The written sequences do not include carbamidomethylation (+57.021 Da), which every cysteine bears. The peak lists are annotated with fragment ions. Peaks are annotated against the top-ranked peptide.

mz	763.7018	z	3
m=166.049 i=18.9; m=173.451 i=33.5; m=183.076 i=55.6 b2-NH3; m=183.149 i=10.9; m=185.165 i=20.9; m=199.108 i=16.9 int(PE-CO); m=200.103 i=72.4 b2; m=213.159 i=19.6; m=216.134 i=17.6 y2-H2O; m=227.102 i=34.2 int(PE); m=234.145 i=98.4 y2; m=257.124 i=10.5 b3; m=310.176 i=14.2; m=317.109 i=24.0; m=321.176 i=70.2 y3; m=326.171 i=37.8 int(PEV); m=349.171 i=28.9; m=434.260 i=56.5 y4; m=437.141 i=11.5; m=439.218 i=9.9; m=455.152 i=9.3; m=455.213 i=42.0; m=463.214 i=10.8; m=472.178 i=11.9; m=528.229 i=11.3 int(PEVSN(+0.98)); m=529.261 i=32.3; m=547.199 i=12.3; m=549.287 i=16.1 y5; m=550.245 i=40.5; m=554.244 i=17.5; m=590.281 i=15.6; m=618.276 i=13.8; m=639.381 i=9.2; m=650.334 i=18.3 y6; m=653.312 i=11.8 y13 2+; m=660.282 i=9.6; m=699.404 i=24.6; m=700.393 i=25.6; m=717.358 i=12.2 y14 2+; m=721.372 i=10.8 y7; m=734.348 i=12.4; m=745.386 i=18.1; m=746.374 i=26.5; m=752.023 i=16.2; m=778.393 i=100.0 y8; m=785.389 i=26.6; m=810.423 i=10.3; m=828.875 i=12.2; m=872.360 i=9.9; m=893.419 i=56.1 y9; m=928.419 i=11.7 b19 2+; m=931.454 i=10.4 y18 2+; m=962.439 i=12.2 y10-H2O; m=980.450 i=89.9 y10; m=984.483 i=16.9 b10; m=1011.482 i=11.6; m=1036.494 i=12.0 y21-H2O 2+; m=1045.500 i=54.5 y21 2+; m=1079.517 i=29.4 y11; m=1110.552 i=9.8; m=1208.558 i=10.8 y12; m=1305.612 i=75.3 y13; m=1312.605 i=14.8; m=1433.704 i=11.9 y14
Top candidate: AQGGNNEGKKPEVSN(+0.98)GATDISSK (0.99)
Mods: deamidation on N15; Mass error: -2.0 ppm; Bonds covered: 16 of 22; Organism: Fusobacterium nucleatum; Neutral mass: 2288.084 Da

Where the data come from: The sample derives from Fusobacterium nucleatum subsp. nucleatum ATCC 23726. The digest was prepared with trypsin. Tandem mass spectra were obtained on Orbitrap Fusion by means of HCD fragmentation.